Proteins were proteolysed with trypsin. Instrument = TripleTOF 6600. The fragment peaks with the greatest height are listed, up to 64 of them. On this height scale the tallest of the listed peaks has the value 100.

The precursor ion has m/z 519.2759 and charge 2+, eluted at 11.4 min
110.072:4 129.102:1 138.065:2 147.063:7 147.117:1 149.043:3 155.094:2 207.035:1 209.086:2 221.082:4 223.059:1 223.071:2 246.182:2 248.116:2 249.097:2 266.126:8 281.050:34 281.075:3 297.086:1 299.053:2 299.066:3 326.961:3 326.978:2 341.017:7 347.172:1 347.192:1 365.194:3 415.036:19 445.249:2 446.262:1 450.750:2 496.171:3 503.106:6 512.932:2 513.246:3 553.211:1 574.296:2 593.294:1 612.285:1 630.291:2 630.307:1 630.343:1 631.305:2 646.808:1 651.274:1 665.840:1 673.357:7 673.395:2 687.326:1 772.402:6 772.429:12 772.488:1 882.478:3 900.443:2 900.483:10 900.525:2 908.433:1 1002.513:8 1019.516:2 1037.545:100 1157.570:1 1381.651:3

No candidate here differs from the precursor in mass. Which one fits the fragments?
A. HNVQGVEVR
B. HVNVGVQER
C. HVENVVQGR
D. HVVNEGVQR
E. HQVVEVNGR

Answer: E (HQVVEVNGR). b and y ions matched in the spectrum: 2 for A, 2 for B, 2 for C, 2 for D and 9 for E.

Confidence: 99%
Explained peaks: {"precursor": 1037.545, "y7": 772.429, "y8": 900.483, "b2": 266.126, "y6": 673.357, "imm H": 110.072, "b3": 365.194, "y8-H2O": 882.478, "b2-H2O": 248.116, "y5": 574.296, "y8²⁺": 450.750, "y4": 445.249, "b2-NH3": 249.097, "b3-H2O": 347.192, "b5": 593.294, "b4-H2O": 446.262}